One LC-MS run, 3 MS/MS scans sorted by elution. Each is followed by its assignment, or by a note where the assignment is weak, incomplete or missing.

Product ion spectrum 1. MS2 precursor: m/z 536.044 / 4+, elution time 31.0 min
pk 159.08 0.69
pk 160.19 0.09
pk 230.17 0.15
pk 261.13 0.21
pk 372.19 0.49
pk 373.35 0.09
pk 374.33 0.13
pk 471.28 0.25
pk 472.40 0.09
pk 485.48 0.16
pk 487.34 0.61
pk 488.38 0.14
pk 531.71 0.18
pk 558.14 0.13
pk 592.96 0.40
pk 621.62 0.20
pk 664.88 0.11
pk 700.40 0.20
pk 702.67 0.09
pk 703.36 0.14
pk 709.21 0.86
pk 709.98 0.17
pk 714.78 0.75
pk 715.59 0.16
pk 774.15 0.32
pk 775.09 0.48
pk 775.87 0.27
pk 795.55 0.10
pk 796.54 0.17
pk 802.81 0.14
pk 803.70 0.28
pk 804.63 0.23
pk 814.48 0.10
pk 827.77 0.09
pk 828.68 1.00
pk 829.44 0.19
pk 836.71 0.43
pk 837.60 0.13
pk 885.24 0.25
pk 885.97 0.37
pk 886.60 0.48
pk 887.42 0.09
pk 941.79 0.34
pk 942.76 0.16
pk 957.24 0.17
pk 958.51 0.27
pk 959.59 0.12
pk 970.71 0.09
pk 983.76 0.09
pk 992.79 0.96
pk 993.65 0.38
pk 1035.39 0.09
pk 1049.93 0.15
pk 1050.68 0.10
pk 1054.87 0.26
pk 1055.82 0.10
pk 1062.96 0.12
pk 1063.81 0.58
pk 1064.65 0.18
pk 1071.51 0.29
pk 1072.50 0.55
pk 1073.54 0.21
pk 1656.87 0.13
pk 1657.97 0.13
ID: GSVIIEPTSGNTGIGLASVAAAR, 0.60
Ion assignments: {"y3 2+": 159.08, "y5": 487.34, "y18 2+": 836.71, "b10 2+": 471.28, "prec-H2O 4+": 531.71, "y5 isotope": 488.38}

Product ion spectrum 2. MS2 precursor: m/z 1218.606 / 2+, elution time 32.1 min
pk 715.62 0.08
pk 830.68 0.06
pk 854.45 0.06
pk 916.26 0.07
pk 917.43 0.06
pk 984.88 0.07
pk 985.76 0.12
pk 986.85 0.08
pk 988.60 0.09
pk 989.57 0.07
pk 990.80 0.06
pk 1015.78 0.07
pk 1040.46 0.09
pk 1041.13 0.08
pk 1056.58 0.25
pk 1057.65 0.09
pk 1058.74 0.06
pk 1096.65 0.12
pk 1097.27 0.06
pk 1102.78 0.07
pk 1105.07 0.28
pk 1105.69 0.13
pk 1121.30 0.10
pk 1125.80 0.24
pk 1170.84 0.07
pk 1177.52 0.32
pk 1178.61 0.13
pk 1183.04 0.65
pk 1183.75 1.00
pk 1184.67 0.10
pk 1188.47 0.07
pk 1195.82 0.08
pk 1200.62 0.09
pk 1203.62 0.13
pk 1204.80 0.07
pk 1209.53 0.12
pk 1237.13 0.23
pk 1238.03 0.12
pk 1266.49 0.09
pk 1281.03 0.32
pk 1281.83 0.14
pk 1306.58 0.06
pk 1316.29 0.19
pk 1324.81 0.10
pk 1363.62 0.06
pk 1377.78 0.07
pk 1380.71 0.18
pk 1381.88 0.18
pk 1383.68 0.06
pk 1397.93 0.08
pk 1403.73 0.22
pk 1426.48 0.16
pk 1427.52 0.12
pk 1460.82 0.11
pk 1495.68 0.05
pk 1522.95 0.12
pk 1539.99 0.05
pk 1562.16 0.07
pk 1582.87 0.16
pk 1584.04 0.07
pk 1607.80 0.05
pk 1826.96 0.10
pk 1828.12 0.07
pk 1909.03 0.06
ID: LNPDGIMLSNGPGNPEDNVEIIK, 0.99
Modified residues: none | Formula: C104H170N28O37S | Monoisotopic mass: 2435.2002 Da | Share of listed intensity explained: 22% | Backbone bonds with an ion: 9 of 22
Ion assignments: {"y21 2+": 1105.07, "y9": 1056.58, "b14": 1380.71, "y15": 1582.87, "b15-NH3": 1460.82, "y12": 1324.81, "y17": 1826.96, "y9 isotope": 1057.65, "b13": 1266.49, "y6": 715.62, "y10": 1170.84, "y15 isotope": 1584.04, "y17 isotope": 1828.12, "y12-H2O": 1306.58, "y7": 830.68, "b8": 854.45, "y14": 1495.68}

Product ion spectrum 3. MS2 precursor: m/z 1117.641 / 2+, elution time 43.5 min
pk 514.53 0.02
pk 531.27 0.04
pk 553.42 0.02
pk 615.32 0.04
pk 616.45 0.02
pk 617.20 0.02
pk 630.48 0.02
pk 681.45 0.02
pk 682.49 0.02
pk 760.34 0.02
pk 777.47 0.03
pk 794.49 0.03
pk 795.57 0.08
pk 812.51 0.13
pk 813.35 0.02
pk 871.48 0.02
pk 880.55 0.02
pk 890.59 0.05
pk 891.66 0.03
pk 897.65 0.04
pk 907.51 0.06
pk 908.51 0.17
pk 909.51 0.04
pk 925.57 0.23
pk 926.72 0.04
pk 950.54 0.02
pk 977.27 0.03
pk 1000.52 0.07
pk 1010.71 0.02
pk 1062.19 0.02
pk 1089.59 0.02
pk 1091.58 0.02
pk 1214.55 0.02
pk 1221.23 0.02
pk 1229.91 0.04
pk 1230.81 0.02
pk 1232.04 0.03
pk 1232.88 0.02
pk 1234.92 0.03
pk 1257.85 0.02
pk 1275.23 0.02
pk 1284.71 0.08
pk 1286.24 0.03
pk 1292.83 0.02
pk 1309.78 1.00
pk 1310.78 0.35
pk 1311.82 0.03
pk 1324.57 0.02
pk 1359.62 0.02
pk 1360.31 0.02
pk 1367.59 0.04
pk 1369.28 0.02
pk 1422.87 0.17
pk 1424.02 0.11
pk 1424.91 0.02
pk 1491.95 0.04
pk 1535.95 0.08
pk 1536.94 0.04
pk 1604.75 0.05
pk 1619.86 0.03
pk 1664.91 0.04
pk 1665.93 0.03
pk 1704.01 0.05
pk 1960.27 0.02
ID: ITNIQELLPVLEQIVQQGAK, 0.99
Modified residues: none | Formula: C100H172N26O31 | Monoisotopic mass: 2233.2682 Da | Share of listed intensity explained: 76% | Backbone bonds with an ion: 9 of 19
Ion assignments: {"y12": 1309.78, "y12 isotope": 1310.78, "b8": 925.57, "b8-NH3": 908.51, "y13": 1422.87, "b7": 812.51, "y13 isotope": 1424.02, "b7-NH3": 795.57, "y14": 1535.95, "y9": 1000.52, "b8-H2O": 907.51, "b15": 1704.01, "y15": 1664.91, "b8-NH3 isotope": 909.51, "a8": 897.65, "y14 isotope": 1536.94, "y5": 531.27, "b8 isotope": 926.72, "b13": 1491.95, "b7-H2O": 794.49, "b11": 1234.92, "y15 isotope": 1665.93, "b6-NH3": 682.49, "y8": 871.48, "y6": 630.48, "b7 isotope": 813.35}

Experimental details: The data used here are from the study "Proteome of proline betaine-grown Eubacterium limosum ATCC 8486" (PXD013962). The material is from Eubacterium limosum. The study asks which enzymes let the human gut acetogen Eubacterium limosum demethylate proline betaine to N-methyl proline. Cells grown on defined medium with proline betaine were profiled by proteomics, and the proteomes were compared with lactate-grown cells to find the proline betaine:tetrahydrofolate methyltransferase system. Sample conditions: strain: ATCC 8486; material: cells; medium: defined medium with 50 mM proline betaine; treatment: growth substrate proline betaine. The peptides come from proteins digested with trypsin. Acquisition was done on Orbitrap Fusion. Fragment m/z values are accurate only to about 0.5.